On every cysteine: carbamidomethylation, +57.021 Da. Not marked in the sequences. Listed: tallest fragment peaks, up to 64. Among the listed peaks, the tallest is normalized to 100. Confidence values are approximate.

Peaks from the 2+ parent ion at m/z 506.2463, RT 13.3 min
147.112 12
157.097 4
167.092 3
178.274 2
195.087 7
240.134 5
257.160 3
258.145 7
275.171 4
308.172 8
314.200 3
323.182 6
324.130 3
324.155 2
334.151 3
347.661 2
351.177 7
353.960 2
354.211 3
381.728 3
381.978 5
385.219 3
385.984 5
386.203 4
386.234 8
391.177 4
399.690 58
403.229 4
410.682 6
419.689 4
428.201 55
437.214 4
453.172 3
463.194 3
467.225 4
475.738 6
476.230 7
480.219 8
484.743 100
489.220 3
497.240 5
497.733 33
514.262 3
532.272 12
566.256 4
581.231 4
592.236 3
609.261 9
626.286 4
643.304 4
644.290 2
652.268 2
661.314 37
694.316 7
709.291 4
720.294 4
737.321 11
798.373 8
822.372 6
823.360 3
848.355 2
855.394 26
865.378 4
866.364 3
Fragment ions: 147.112 -> y1 +K, 275.171 -> y2 +Q, 403.229 -> y3 +Q, 532.272 -> y4 +E, 661.314 -> y5 +E, 798.373 -> y6 +H, 399.690 -> y6^2+, 855.394 -> y7 +G, 428.201 -> y7^2+, 157.097 -> b1 +(carb)-L, 351.177 -> b3 +GH, 480.219 -> b4 +E, 609.261 -> b5 +E, 737.321 -> b6 +Q, 865.378 -> b7 +Q, 257.160 -> y2-18, 258.145 -> y2-17, 385.219 -> y3-18, 386.203 -> y3-17, 514.262 -> y4-18, 643.304 -> y5-18, 644.290 -> y5-17, 391.177 -> y6-17^2+, 419.689 -> y7-17^2+, 720.294 -> b6-17, 848.355 -> b7-17, 323.182 -> a3, 497.240 -> prec-18^2+, 497.733 -> prec-17^2+, 167.092 -> internal GH-28, 195.087 -> internal GH, 324.130 -> internal GHE, 453.172 -> internal GHEE
Likeliest peptide: (carb)-LGHEEQQK (0.90)
Modifications: carbamylation on the N-terminus
Elemental formula: C41H66N14O16
Monoisotopic mass: 1010.4781 Da
Intensity explained: 61%
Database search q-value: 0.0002
Organism: Homo sapiens
Neutral mass: 1010.478 Da

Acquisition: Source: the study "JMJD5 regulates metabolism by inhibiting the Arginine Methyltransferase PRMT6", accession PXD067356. The study covers Homo sapiens and Mus musculus. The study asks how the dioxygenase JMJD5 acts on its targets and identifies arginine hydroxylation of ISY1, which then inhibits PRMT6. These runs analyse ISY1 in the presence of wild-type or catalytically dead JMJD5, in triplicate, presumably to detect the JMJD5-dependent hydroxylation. Sample conditions: genotype: JMJD5 wild type. The digesting enzyme was trypsin. Precursors were fragmented using HCD; instrument: Orbitrap Fusion Lumos.